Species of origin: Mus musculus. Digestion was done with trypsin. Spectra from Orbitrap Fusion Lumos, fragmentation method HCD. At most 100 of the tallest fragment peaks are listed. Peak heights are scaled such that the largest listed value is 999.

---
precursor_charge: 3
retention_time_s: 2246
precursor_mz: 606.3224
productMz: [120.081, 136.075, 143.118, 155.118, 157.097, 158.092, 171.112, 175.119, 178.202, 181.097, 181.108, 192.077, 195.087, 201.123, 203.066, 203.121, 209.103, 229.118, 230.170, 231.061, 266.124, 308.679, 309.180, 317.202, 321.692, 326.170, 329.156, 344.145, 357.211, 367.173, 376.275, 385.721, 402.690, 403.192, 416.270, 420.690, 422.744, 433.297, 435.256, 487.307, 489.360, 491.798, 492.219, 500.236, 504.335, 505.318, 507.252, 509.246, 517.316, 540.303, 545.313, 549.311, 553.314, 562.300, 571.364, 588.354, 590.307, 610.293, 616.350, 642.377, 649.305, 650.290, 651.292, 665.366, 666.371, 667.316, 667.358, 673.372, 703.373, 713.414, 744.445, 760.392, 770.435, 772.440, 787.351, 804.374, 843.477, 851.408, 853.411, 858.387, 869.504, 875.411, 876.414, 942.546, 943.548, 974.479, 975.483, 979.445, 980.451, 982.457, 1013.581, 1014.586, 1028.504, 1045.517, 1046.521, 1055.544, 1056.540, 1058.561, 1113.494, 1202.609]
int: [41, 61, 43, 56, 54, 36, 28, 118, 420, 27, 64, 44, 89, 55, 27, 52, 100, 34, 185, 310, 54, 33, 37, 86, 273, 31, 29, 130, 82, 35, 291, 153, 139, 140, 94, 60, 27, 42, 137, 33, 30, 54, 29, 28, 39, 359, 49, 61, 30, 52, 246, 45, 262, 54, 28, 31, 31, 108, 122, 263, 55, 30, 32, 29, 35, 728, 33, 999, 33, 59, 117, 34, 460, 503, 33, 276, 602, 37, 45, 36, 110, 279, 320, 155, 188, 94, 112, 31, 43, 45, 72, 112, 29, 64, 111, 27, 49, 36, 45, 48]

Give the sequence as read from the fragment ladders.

Converting the precursor at m/z 606.3224 (3+) to neutral mass gives 1815.945 Da.

y ladder, read from the C-terminal end, beginning with water plus a proton (19.018):
y1 175.119: +156.101 = R
y? 509.246: +334.127 = unidentified residues
y? 610.293: +101.047 = T
y? 667.316: +57.023 = G
y? 804.374: +137.058 = H
y? 875.411: +71.037 = A
y? 974.479: +99.068 = V
y? 1045.517: +71.038 = A
Gap between the last y ion and the whole peptide (MH+): 771.44 = unidentified residues

b series, read from the N-terminus, beginning at a proton (1.007):
b1 317.202: +316.195 = S with the terminal +229.16
b2 416.270: +99.068 = V
b3 545.313: +129.043 = E
b4 616.350: +71.037 = A
b5 673.372: +57.022 = G
b6 772.440: +99.068 = V
b7 843.477: +71.037 = A
b8 942.546: +99.069 = V
b9 1013.581: +71.035 = A

The steps fix (+229.16)-SVEAGVAVAHGT[334.127]R, where a mass stands for residues that they leave open.

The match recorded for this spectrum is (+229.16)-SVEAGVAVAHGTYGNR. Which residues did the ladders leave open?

Gap 334.127 -> YGN (334.128)
The whole peptide comes to 1815.943 Da, against 1815.945 measured.

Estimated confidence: near certain
Assigned peaks:
m/z 136.075: immonium Y
m/z 143.118: int(VA-28)
m/z 157.097: int(GV)
m/z 158.092: y1-17
m/z 171.112: int(VA)
m/z 175.119: y1
m/z 181.108: int(AH-28)
m/z 195.087: int(HG)
m/z 201.123: int(VE-28)
m/z 209.103: int(AH)
m/z 229.118: int(VE)
m/z 230.170: whole tag
m/z 266.124: int(AHG)
m/z 317.202: b1
m/z 329.156: y3-17
m/z 367.173: int(AHGT)
m/z 402.690: y7^2
m/z 403.192: y7^2 isotope
m/z 416.270: b2
m/z 492.219: y4-17
m/z 509.246: y4
m/z 517.316: a3
m/z 545.313: b3
m/z 588.354: a4
m/z 610.293: y5
m/z 616.350: b4
m/z 649.305: y6-18
m/z 650.290: y6-17
m/z 667.316: y6
m/z 673.372: b5
m/z 744.445: a6
m/z 772.440: b6
m/z 787.351: y7-17
m/z 804.374: y7
m/z 843.477: b7
m/z 858.387: y8-17
m/z 875.411: y8
m/z 942.546: b8
m/z 974.479: y9
m/z 975.483: y9 isotope
m/z 1013.581: b9
m/z 1045.517: y10